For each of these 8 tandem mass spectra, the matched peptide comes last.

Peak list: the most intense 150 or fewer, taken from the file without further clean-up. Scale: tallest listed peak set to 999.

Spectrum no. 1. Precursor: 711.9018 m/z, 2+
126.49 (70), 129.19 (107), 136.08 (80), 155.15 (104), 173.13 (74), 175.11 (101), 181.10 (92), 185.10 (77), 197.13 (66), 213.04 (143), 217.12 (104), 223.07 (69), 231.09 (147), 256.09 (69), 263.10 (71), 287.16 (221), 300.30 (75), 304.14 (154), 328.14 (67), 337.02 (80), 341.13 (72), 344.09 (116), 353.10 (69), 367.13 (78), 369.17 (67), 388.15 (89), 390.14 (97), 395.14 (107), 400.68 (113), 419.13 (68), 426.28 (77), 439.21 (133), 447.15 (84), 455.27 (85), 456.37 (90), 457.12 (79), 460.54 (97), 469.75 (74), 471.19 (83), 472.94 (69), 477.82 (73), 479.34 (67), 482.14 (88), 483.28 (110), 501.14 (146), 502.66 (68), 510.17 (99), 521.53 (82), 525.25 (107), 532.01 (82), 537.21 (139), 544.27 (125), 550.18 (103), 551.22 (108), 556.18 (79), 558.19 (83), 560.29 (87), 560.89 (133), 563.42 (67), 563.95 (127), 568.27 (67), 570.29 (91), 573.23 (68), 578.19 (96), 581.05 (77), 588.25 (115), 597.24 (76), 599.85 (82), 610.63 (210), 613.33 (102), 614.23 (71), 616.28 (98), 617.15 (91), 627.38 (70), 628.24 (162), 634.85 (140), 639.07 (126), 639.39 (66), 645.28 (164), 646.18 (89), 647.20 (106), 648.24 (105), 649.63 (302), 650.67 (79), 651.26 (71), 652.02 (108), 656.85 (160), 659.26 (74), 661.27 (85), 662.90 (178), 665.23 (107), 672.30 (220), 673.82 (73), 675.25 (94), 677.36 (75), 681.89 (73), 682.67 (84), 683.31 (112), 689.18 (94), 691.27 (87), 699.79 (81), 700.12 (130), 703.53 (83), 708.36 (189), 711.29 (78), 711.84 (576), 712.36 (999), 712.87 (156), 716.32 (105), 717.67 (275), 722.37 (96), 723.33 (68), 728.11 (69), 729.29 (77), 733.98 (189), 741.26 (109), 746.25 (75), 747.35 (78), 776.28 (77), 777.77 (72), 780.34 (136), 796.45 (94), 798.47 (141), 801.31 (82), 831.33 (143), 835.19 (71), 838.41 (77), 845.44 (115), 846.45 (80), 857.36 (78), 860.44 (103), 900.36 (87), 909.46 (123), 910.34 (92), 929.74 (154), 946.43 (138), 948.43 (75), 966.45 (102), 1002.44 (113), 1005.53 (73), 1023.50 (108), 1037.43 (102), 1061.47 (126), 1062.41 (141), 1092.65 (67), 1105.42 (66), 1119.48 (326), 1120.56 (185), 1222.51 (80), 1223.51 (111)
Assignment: FRPLLIGGHQER
Match probability: 0.90
Formula: C64H103N21O16
Precursor error: -0.1 ppm
Matched peaks:
175.11,y1
287.16,b2-NH3 or y2-NH3
304.14,b2 or y2
627.38,b5
683.31,y6
722.37,b6-H2O
796.45,y7
909.46,y8
910.34,y8 isotope
1119.48,y10
1120.56,y10 isotope

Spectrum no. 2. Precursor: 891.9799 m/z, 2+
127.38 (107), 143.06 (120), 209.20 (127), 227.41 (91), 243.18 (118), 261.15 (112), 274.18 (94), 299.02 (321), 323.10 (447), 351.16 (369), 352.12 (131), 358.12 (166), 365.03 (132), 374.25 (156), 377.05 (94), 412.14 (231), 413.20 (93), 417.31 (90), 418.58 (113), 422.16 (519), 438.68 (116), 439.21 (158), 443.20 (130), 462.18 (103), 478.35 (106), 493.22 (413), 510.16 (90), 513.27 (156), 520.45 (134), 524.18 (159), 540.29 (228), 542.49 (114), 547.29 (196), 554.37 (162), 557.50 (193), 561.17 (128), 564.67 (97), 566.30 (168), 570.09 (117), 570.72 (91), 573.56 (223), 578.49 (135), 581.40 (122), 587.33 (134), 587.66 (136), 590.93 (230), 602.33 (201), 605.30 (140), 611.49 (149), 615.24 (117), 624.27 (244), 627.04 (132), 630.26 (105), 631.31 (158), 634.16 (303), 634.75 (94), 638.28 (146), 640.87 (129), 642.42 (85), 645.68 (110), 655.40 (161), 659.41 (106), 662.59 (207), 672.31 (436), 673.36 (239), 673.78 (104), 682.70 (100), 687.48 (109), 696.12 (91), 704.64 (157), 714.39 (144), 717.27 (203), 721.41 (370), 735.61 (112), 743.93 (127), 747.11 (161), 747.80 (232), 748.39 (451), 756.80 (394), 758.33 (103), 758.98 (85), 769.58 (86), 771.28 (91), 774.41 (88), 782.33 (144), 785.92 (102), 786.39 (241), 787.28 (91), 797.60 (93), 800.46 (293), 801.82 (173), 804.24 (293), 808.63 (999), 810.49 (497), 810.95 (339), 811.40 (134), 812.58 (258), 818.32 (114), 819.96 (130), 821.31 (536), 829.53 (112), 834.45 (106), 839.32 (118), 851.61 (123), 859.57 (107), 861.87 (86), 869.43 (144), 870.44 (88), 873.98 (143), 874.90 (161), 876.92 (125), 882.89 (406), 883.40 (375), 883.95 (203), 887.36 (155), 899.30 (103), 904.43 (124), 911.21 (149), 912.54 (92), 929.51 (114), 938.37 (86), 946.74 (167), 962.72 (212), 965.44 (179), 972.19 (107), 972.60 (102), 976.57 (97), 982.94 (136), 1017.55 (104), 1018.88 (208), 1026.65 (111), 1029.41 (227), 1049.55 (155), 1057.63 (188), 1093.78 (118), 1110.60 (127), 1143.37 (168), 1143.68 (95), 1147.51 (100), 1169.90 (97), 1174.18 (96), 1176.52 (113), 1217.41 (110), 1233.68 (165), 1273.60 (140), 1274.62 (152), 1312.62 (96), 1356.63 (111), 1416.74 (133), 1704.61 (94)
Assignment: QPAAAAMLTQKPSNINK
Match probability: 0.99
Formula: C76H131N23O24S
Precursor error: -0.3 ppm
From protein: Uncharacterized protein (Tery_4593, Q10W05)
Matched peaks:
209.20,b2-NH3
243.18,y2-H2O
261.15,y2
351.16,b4-NH3
374.25,y3
422.16,b5-NH3
439.21,b5
493.22,b6-NH3
510.16,b6
624.27,b7-NH3
672.31,y6
673.36,y6 isotope
800.46,y7
882.89,parent-H2O^2+
965.44,b10-H2O
1029.41,y9
1273.60,y11

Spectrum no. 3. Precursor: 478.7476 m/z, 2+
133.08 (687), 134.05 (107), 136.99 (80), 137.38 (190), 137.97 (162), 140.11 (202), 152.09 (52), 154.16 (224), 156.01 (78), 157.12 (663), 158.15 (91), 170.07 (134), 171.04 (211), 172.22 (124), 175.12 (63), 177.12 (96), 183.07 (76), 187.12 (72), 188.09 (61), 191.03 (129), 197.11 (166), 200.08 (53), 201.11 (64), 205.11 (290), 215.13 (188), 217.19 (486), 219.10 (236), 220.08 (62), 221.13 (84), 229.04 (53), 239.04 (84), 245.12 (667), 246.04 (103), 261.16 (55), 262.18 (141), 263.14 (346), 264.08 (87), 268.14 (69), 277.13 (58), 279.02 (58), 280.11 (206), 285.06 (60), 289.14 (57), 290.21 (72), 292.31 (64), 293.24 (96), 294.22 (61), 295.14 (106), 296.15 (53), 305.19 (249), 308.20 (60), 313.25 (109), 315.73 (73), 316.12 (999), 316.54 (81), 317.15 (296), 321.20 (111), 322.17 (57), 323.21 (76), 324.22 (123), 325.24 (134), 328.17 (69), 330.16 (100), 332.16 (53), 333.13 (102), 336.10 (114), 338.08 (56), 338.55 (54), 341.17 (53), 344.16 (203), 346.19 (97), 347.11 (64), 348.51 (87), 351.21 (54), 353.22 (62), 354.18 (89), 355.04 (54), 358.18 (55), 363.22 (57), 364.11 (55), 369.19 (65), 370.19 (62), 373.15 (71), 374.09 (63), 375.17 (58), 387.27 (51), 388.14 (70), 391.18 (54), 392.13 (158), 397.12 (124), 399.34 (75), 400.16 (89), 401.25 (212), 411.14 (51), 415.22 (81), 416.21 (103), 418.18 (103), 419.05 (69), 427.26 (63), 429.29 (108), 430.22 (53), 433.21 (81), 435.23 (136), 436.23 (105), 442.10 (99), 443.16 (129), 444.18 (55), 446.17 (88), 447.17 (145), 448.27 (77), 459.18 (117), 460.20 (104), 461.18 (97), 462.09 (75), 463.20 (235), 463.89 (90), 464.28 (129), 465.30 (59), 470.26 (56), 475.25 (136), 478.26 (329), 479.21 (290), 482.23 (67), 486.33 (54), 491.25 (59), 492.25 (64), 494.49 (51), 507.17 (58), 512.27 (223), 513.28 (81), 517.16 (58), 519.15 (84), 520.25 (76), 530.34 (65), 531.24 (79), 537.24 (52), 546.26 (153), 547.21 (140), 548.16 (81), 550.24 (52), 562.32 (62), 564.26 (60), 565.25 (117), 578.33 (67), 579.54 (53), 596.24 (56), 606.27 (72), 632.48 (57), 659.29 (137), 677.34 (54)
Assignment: LTFPFAFGG
Match probability: 0.90
Formula: C49H65N9O11
Precursor error: +0.3 ppm
From protein: NAD(P)H-quinone oxidoreductase subunit 1 (ndhA, Q115G5)
Matched peaks:
133.08,y2
187.12,a2
197.11,b2-H2O
215.13,b2
280.11,y3
344.16,b3-H2O
351.21,y4
459.18,b4
606.27,b5
677.34,b6

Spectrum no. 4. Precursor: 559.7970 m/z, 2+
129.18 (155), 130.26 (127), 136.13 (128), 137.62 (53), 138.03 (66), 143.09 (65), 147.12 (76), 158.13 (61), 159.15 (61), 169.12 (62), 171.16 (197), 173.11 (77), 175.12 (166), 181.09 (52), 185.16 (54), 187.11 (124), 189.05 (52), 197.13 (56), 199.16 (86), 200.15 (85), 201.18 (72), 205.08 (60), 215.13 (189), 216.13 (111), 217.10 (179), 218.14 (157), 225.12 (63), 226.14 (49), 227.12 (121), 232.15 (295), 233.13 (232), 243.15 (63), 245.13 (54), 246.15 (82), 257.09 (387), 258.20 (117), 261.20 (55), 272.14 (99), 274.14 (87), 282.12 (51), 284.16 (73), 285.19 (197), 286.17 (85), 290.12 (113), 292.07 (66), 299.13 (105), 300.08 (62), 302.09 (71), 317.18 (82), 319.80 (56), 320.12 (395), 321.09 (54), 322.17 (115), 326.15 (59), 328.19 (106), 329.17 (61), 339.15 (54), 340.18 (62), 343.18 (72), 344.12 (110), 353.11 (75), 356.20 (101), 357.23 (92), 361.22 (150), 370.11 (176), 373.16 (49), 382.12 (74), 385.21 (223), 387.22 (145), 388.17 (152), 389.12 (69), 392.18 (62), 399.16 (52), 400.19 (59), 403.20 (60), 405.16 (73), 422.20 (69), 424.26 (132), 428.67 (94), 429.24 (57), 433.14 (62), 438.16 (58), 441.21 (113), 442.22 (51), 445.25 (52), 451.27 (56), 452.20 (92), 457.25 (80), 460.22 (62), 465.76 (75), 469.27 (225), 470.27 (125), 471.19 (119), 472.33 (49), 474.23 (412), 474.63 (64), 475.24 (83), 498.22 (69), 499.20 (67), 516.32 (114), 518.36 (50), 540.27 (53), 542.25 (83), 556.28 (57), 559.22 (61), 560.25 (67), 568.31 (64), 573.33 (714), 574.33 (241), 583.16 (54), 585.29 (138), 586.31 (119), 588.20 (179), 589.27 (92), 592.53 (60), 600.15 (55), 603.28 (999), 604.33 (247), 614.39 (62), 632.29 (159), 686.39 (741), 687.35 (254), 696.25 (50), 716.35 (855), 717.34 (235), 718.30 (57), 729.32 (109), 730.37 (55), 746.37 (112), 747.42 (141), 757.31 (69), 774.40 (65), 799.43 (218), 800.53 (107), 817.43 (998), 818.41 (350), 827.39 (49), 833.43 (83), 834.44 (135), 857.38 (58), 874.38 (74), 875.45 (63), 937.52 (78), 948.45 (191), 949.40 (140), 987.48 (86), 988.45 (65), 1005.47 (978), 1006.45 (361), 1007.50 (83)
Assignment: IGMTIELEGR
Match probability: 0.99
Formula: C47H83N13O16S
Precursor error: -0.6 ppm
From protein: Pyruvate/2-oxoglutarate dehydrogenase complex,dihydrolipoamide dehydrogenase (E3) component (Tery_2251, Q112U4)
Matched peaks:
143.09,a2
171.16,b2
175.12,y1
215.13,y2-NH3
232.15,y2
274.14,a3
284.16,b3-H2O
302.09,b3
343.18,y3-H2O
344.12,y3-NH3
361.22,y3
385.21,b4-H2O
403.20,b4
457.25,y4-NH3
474.23,y4
498.22,b5-H2O
516.32,b5
585.29,y5-H2O
603.28,y5
604.33,y5 isotope
716.35,y6
717.34,y6 isotope
799.43,y7-H2O
800.53,y7-H2O isotope
817.43,y7
818.41,y7 isotope
948.45,y8
949.40,y8 isotope
987.48,y9-H2O
1005.47,y9
1006.45,y9 isotope

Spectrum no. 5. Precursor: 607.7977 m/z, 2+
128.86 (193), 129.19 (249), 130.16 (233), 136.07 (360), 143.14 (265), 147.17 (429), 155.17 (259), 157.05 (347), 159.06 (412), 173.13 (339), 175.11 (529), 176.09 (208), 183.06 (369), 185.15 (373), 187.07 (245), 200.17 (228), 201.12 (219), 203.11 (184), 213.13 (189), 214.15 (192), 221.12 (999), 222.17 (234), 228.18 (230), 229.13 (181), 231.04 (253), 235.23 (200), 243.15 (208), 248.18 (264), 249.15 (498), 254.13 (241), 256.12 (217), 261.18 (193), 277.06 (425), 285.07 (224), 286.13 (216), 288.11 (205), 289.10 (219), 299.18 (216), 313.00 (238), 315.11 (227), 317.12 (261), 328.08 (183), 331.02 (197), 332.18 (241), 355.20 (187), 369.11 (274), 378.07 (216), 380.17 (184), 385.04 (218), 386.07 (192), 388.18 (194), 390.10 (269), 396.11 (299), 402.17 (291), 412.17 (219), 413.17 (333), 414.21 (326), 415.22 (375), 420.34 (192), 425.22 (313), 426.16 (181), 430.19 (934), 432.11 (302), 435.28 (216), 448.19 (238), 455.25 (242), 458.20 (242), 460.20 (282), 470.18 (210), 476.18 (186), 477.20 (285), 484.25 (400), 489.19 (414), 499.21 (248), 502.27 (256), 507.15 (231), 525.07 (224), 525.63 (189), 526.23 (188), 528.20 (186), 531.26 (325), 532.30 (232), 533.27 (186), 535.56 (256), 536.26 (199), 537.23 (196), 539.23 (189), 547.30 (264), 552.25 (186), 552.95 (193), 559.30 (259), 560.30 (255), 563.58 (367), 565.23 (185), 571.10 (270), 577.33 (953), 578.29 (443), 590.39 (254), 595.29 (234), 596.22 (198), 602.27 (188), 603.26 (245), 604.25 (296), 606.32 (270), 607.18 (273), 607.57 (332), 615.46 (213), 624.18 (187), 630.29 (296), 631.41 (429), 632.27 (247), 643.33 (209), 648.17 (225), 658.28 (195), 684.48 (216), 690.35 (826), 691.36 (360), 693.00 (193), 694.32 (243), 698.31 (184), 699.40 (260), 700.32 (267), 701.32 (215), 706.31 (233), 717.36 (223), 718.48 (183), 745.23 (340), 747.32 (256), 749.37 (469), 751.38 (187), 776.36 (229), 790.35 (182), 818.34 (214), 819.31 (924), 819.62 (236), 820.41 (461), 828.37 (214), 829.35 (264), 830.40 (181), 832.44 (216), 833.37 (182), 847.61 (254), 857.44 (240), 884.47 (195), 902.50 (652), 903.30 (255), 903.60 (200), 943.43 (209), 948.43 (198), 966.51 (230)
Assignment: TFM(+15.99)ELFPASR
Match probability: 0.99
Formula: C55H83N13O16S
Precursor error: +0.6 ppm
From protein: Rho termination factor-like (Tery_0018, Q11AD2)
Matched peaks:
157.05,y1-H2O
175.11,y1
221.12,a2
231.04,b2-H2O
249.15,b2
396.11,b3
430.19,y4
507.15,b4-H2O
577.33,y5
578.29,y5 isotope
690.35,y6
691.36,y6 isotope
819.31,y7
966.51,y8

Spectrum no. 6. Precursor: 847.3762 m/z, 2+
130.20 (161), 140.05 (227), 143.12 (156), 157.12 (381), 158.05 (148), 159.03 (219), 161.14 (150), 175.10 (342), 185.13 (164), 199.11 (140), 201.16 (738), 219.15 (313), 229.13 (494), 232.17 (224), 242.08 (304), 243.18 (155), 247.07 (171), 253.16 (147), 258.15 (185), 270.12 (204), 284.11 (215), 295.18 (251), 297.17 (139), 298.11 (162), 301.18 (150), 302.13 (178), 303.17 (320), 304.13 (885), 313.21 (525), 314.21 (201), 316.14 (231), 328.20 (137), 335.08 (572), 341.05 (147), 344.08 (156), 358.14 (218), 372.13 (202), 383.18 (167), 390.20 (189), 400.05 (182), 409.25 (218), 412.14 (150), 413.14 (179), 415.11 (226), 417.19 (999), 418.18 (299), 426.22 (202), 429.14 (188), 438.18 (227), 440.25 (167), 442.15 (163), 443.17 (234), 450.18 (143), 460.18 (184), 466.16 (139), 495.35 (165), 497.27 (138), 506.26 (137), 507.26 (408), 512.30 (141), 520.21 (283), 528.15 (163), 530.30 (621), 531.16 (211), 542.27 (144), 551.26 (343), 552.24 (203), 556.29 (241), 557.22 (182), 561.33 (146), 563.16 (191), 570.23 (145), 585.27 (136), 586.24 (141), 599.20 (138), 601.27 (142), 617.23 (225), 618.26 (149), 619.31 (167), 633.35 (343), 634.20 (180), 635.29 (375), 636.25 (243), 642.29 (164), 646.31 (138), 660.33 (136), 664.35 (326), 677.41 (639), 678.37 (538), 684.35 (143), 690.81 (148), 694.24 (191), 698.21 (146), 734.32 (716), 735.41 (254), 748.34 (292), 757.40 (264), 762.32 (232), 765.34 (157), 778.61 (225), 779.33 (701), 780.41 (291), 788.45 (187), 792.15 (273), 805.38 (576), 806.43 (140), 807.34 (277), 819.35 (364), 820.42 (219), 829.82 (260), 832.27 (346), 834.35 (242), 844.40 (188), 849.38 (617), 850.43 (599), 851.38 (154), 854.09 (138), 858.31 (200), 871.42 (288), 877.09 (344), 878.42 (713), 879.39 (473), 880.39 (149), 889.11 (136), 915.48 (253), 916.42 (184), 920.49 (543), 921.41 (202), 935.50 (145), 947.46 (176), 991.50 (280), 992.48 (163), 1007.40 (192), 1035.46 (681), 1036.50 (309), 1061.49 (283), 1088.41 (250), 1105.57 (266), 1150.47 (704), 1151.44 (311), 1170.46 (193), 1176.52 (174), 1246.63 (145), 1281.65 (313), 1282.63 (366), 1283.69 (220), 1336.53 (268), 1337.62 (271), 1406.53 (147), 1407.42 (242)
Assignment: DLEWDDADVQGQFR
Match probability: 0.99
Formula: C73H104N20O27
Precursor error: -0.1 ppm
From protein: Leucine--tRNA ligase (leuS, Q114V5)
Matched peaks:
157.12,y1-H2O
159.03,immonium W
175.10,y1
201.16,a2
229.13,b2
304.13,y2-H2O
358.14,b3
450.18,y3
507.26,y4
635.29,y5
734.32,y6
735.41,y6 isotope
849.38,y7
920.49,y8
921.41,y8 isotope
1035.46,y9
1036.50,y9 isotope
1150.47,y10
1151.44,y10 isotope
1170.46,b10-NH3
1336.53,y11
1337.62,y11 isotope

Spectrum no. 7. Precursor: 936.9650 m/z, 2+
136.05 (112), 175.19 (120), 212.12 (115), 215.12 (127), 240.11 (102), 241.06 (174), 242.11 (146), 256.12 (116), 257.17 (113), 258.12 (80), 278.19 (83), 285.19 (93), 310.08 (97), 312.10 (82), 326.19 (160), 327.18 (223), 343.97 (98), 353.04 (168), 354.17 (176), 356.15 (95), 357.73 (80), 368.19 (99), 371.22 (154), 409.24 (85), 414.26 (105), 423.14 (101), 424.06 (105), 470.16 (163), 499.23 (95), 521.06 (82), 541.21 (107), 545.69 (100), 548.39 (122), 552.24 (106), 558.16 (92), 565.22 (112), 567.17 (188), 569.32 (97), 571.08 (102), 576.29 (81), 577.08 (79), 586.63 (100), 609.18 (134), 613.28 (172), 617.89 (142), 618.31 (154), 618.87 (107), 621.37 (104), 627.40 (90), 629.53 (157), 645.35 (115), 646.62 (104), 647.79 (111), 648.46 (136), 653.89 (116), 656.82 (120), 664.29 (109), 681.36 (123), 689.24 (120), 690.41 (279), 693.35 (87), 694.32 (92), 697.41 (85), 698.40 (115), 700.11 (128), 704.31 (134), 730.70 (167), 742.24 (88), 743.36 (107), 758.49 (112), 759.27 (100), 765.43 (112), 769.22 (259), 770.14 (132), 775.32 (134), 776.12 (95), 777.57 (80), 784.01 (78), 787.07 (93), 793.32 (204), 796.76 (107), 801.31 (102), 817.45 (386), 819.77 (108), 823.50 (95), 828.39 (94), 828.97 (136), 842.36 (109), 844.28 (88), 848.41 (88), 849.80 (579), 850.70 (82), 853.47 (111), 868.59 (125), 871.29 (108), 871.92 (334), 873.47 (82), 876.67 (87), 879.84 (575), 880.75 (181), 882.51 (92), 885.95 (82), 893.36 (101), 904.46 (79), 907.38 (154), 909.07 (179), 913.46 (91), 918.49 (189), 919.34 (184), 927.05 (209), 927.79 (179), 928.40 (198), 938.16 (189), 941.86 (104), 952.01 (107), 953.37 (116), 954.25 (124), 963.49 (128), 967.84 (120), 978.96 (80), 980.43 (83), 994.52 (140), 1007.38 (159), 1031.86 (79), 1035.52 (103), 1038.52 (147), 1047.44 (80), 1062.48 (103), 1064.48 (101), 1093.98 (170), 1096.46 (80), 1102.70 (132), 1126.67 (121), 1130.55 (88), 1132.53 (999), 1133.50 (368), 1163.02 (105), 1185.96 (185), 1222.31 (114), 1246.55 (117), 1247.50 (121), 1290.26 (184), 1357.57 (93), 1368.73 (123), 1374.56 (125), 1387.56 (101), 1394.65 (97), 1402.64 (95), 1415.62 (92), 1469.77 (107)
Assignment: QEIQQNPDNIQIYNR
Match probability: 0.99
Formula: C79H125N25O28
Precursor error: +1.5 ppm
From protein: Glycosyl transferase, family 2 (Tery_0115, Q11A62)
Matched peaks:
136.05,immonium Y
175.19,y1
240.11,b2-H2O
241.06,b2-NH3
354.17,b3-NH3
371.22,b3
499.23,b4
565.22,y4
627.40,b5
693.35,y5
953.37,b8
1035.52,y8
1132.53,y9
1133.50,y9 isotope
1246.55,y10
1374.56,y11

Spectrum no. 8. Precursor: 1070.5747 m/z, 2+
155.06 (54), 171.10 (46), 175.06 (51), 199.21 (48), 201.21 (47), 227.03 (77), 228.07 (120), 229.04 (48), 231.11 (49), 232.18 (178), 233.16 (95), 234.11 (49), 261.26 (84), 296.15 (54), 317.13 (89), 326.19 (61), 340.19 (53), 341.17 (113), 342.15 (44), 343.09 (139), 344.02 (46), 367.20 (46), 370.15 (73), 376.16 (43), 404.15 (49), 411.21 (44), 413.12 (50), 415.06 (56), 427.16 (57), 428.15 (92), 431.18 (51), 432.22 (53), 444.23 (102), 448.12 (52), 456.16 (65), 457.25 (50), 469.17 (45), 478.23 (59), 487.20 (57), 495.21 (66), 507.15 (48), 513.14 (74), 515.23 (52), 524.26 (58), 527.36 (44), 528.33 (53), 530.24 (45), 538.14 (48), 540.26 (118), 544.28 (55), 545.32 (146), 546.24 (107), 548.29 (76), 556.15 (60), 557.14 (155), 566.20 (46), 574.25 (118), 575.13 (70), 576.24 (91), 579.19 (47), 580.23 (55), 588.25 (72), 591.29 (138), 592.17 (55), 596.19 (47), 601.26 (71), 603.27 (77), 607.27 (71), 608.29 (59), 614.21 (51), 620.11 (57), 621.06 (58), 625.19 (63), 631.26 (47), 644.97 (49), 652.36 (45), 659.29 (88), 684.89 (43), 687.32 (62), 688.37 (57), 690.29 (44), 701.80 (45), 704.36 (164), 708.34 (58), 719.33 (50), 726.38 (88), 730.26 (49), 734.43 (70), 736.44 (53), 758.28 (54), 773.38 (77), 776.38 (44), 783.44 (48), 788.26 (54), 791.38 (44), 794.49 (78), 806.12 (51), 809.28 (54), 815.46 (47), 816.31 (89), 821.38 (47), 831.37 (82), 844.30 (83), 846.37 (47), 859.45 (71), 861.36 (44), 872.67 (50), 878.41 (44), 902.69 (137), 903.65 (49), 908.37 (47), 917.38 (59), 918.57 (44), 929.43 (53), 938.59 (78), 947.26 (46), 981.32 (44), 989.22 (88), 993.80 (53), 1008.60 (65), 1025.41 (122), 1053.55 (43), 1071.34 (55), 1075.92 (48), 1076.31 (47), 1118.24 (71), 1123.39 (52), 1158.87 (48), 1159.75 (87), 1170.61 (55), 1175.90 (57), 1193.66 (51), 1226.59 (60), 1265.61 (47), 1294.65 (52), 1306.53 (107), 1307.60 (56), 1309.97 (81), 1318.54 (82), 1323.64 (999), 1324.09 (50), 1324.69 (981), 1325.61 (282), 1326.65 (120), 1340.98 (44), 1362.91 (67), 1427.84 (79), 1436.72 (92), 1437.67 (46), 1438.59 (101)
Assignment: FTDLNLIPNSPIQVAAVDGR
Match probability: 0.98
Formula: C95H154N26O30
Precursor error: +1.1 ppm
From protein: ATPase (AAA+ superfamily)-like (Tery_3115, Q10ZS6)
Matched peaks:
175.06,y1
231.11,b2-H2O
232.18,y2
428.15,y4-H2O
557.14,y11^2+
574.25,b5-NH3
588.25,y6
591.29,b5
592.17,b5 isotope
704.36,b6
815.46,y8
1025.41,y10
1226.59,y12
1306.53,y13-NH3
1323.64,y13
1436.72,y14
1437.67,y14 isotope

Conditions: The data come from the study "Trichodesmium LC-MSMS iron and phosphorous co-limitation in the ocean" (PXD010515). Derived from Trichodesmium erythraeum IMS101. The sample: strain: IMS101. Protease for the digest: trypsin. The mass spectrometer was Orbitrap Fusion. The fragment scans are low resolution (about ±0.5 m/z).